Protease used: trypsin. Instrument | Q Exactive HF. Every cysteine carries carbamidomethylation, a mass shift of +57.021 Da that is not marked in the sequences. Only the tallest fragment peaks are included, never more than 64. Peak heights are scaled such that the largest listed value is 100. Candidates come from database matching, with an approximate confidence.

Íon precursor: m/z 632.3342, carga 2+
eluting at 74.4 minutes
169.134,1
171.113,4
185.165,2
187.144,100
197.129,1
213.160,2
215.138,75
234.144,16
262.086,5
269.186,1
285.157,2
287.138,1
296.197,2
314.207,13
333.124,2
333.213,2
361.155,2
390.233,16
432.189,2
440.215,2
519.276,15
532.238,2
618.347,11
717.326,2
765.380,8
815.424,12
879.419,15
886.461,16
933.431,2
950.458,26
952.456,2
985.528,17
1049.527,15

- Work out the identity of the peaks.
  y(2) +SK (234.144) | y(3) +V (333.213) | y(4) +G (390.233) | y(5) +E (519.276) | y(6) +V (618.347) | y(7) +M[Oxidation] (765.380) | y(8) +N (879.419) | y(8)^2 (440.215) | y(9) +A (950.458) | y(10) +V (1049.527) | b(2) +TL (215.138) | b(3) +V (314.207) | y(8)-64 (815.424) | y(9)-64 (886.461) | y(9)-17 (933.431) | y(10)-64 (985.528) | b(2)-18 (197.129) | b(3)-18 (296.197) | a(2) (187.144) | internal VA (171.113) | internal LV-28 (185.165) | internal LV (213.160) | internal NM[Oxidation] (262.086) | internal VAN (285.157) | internal ANM[Oxidation] (333.124) | internal NM[Oxidation]V (361.155) | internal VANM[Oxidation] (432.189)

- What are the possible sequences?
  {"TLVANM[Oxidation]VEGVSK": "secure, 99%"}